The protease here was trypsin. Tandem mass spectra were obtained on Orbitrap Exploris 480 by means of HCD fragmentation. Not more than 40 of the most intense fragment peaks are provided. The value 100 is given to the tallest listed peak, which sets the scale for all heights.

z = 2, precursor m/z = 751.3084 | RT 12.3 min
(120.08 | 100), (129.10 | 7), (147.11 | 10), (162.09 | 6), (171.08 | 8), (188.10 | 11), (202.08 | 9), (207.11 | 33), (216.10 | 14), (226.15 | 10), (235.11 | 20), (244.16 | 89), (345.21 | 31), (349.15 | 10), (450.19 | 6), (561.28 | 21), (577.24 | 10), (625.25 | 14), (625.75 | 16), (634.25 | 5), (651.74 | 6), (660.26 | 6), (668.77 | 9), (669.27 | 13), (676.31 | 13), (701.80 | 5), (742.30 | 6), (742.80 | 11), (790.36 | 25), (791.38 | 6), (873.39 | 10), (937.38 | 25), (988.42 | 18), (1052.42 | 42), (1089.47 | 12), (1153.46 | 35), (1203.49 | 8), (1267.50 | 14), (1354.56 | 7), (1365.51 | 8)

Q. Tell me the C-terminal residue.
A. K, that is, lysine.

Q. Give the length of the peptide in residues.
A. 13 amino acid residues.

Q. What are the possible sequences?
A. FSNTDM(ox)NDSETPK (confidence 0.99)

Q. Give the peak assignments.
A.
120.08,immonium F
244.16,y2
1052.42,y9
1153.46,y10
207.11,a2
345.21,y3
790.36,y7
937.38,y8
561.28,y5
235.11,b2
988.42,y9-CH4SO
625.75,y11-NH3++
216.10,int(NT)
625.25,y11-H2O++
1267.50,y11
676.31,y6
669.27,y12-NH3++
1089.47,y10-CH4SO
188.10,int(NT-CO)
742.80,precursor-NH3++
226.15,y2-H2O
147.11,y1
577.24,y10++
873.39,y8-CH4SO
349.15,b3
202.08,int(SN)
668.77,y12-H2O++
129.10,y1-H2O
1354.56,y12
742.30,precursor-H2O++
450.19,b4
634.25,y11++

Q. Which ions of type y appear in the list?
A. y1, y2, y3, y5, y6, y7, y8, y9, y10, y11 and y12.

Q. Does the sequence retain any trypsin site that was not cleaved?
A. No missed sites.

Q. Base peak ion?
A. It is immonium F at m/z 120.08: the immonium ion of phenylalanine.

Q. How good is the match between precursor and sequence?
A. Computed m/z 751.3092, giving -1.1 ppm error.